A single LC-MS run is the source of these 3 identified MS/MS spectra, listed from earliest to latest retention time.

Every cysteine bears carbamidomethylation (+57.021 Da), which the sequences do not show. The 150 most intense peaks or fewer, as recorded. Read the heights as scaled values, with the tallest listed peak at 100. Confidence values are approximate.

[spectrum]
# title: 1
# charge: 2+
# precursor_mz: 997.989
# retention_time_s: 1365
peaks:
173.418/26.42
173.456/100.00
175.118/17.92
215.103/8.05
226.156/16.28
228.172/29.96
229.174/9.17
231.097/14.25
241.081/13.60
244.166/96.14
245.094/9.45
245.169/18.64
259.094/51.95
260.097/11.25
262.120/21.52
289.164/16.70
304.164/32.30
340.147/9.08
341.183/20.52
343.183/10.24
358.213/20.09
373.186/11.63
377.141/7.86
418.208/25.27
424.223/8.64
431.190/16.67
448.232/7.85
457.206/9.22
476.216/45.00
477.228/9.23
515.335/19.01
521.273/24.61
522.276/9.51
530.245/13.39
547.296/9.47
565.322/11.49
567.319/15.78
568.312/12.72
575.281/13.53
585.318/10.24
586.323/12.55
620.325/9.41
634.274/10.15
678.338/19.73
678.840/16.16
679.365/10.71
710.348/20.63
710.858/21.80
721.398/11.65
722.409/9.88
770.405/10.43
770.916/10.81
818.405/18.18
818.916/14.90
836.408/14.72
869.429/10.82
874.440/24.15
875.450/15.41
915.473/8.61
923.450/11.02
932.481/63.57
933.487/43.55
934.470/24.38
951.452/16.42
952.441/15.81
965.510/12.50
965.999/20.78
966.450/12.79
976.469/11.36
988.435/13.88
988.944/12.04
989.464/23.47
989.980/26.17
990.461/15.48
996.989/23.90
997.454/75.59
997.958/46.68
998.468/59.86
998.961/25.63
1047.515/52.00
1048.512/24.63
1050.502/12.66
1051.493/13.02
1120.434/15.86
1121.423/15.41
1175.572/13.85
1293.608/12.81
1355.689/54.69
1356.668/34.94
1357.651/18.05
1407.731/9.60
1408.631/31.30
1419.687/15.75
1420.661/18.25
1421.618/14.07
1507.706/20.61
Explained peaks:
- 175.118: y1
- 215.103: b2
- 289.164: y2
- 418.208: y3
- 476.216: b4
- 575.281: b5
- 634.274: y5
- 710.348: y12²⁺
- 932.481: y8
- 933.487: y8 isotope
- 1047.515: y9
- 1048.512: y9 isotope
- 1355.689: y12-CH4SO
- 1419.687: y12
Putative peptide: VDFNVPM(+15.99)KDGKITDENR isolated at M+1
Confidence: high
Calculated monoisotopic mass: 1992.9575 Da; From protein: Phosphoglycerate kinase (pgk, Q8RFN7); Position in protein: 19-35; Stretches of unproven order: V1-D2, F3-N4, P6-K8, G10-I12, T13-D14

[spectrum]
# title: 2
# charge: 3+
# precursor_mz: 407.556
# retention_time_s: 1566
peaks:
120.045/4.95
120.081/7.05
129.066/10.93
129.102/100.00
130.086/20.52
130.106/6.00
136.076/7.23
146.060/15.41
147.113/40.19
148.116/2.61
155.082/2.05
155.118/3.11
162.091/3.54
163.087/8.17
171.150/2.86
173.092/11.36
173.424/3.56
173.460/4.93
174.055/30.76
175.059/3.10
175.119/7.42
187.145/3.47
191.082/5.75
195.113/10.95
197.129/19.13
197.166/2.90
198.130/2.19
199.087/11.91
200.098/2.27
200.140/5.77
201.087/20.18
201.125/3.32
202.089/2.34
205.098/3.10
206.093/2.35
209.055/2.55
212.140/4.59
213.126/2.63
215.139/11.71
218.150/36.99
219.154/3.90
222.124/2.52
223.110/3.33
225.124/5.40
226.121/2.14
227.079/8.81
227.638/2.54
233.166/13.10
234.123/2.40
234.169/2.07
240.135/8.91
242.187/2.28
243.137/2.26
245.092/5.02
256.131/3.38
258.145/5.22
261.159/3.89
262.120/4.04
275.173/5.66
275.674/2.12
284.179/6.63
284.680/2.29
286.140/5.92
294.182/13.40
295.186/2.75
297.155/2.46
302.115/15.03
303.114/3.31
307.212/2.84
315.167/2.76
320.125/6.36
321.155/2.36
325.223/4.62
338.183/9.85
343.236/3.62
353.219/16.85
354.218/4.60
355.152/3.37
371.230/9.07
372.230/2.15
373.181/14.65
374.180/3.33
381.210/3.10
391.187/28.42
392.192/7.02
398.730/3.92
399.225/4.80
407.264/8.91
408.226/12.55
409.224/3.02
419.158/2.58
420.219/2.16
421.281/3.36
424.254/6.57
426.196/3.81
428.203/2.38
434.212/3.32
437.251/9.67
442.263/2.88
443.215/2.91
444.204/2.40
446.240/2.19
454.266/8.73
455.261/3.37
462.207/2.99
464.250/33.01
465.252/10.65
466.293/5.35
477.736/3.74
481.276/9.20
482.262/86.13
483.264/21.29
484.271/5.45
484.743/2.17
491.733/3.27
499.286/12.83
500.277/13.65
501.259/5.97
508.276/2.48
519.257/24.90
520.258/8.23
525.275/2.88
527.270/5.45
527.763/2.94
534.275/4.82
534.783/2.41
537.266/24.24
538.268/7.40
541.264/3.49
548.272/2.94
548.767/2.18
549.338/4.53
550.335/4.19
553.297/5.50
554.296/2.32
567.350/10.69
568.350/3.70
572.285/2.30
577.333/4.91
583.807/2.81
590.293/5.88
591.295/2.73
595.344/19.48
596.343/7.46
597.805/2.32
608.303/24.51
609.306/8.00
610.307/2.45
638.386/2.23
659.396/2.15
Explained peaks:
- 129.102: y1-H2O
- 130.086: y1-NH3
- 130.106: y1-H2O isotope
- 147.113: y1
- 148.116: y1 isotope
- 200.140: y2-H2O
- 201.125: y2-NH3
- 215.139: a2
- 218.150: y2
- 219.154: y2 isotope
- 225.124: b2-H2O
- 243.137: b2
- 343.236: a3
- 353.219: b3-H2O
- 371.230: b3
- 372.230: b3 isotope
- 442.263: int KEIA
- 443.215: int EIAE
- 482.262: b4-H2O
- 483.264: b4-H2O isotope
- 484.271: b4-H2O 2nd isotope
- 500.277: b4
- 519.257: y4-H2O
- 520.258: y4-H2O isotope
- 537.266: y4
- 538.268: y4 isotope
- 590.293: y5-H2O
- 591.295: y5-H2O isotope
- 595.344: b5-H2O
- 596.343: b5-H2O isotope
- 608.303: y5
- 609.306: y5 isotope
- 610.307: y5 2nd isotope
Putative peptide: ELKEIAEW(+3.99)AK
Confidence: high
Calculated monoisotopic mass: 1219.6449 Da; From protein: N-acetyl sugar amidotransferase (HMPREF0397_1941, D5RFF6); Position in protein: 44-53; Stretches of unproven order: E1-L2, E7-W8

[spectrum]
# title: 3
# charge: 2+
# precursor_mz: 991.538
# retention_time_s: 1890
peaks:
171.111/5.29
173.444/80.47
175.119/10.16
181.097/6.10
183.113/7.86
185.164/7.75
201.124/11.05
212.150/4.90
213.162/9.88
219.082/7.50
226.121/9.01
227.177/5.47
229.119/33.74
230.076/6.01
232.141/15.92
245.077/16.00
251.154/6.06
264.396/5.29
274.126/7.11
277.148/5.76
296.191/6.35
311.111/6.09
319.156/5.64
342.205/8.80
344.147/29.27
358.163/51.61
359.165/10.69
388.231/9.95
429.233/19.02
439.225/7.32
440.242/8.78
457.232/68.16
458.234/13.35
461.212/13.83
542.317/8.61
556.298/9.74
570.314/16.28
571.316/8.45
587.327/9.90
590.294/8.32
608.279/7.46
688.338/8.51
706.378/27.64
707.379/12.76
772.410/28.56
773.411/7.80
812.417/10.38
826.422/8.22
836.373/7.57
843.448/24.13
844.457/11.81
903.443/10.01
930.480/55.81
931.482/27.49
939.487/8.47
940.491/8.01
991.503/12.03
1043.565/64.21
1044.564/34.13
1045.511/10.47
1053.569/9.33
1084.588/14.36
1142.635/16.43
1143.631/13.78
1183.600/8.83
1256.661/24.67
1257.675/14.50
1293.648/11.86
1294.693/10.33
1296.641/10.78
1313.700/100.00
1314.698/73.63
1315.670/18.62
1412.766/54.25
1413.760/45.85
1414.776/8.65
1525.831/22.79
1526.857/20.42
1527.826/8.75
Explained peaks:
- 175.119: y1
- 185.164: int VI-CO
- 201.124: a2
- 213.162: int VI
- 229.119: b2
- 232.141: y2
- 245.077: int DE
- 342.205: int EVI
- 344.147: int DEV
- 358.163: b3
- 359.165: b3 isotope
- 388.231: y4
- 429.233: a4
- 439.225: b4-H2O
- 457.232: b4
- 458.234: b4 isotope
- 542.317: a5
- 570.314: b5
- 571.316: b5 isotope
- 587.327: y6
- 772.410: y8
- 773.411: y8 isotope
- 826.422: y9-NH3
- 843.448: y9
- 844.457: y9 isotope
- 930.480: y10
- 931.482: y10 isotope
- 1043.565: y11
- 1044.564: y11 isotope
- 1142.635: y12
- 1143.631: y12 isotope
- 1256.661: y13
- 1313.700: y14
- 1314.698: y14 isotope
- 1412.766: y15
- 1413.760: y15 isotope
Putative peptide: IDEVIVGNVLSAGQAQGVGR
Confidence: very high
Calculated monoisotopic mass: 1981.0593 Da; From protein: Acetyl-CoA C-acetyltransferase (atoB, D5RE94); Position in protein: 48-67; Stretches of unproven order: I1-D2, G13-Q14, A15-Q16, G17-V18

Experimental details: organism=Fusobacterium nucleatum subsp. nucleatum ATCC 23726. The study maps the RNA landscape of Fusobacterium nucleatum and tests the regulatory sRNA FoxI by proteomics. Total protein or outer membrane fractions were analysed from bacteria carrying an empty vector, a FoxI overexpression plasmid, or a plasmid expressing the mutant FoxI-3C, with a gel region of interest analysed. Conditions of this sample: strain: ATCC 23726. The sample was digested using trypsin. Spectra were acquired by HCD fragmentation; the instrument was Orbitrap Fusion.